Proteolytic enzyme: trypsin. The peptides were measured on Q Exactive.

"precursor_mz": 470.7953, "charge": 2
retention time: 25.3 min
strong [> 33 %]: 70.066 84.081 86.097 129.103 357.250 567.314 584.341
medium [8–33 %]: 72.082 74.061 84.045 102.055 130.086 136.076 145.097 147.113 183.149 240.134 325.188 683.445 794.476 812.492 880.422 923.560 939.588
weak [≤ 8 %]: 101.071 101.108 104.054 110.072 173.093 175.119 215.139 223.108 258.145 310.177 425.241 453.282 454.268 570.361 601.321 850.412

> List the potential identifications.
* KELVNPIK - 99%

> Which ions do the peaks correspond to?
70.066 (immonium P), 72.082 (immonium V), 84.045 (immonium E-18), 84.081 (immonium K-17), 86.097 (immonium L/I), 101.108 (a1), 102.055 (immonium E), 129.103 (y1-18), 130.086 (y1-17), 147.113 (y1), 240.134 (b2-18), 258.145 (b2), 325.188 (int(NPI)), 357.250 (y3), 453.282 (y4-18), 454.268 (y4-17), 567.314 (b5-17), 570.361 (y5), 584.341 (b5), 683.445 (y6), 794.476 (b7), 812.492 (y7)